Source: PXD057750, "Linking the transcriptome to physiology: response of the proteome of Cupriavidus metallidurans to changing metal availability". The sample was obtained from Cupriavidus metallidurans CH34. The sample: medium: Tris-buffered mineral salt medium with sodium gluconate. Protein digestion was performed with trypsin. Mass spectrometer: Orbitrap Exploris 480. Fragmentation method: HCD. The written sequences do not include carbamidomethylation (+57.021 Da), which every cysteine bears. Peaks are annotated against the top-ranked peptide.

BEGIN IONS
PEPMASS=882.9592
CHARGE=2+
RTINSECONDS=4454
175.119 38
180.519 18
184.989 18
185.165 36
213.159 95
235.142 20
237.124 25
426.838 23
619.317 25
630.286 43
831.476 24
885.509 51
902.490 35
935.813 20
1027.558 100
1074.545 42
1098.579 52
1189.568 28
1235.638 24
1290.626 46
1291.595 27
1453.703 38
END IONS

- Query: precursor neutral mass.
  1763.904 Da [(m/z − 1.00728) × 2].

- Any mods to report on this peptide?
  No.

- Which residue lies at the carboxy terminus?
  Arginine, symbol R.

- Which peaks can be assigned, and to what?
  y1 175.119; a2 185.165; b2 213.159; y8 831.476; y9 902.490; y11 1074.545; y12 1189.568; y13 1290.626; y14 1453.703

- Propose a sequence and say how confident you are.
  VLVYTDGDATAAQTLAR (confidence 99%)

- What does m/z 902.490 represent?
  m/z 902.490: y9, the last 9 residues (ATAAQTLAR), charge 1+.

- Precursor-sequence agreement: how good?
  From the calculated m/z, 882.9600, an error of -0.9 ppm follows.

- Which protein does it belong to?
  Microcystinase C (Rmet_5087, Q1LD30), residues 244 to 260.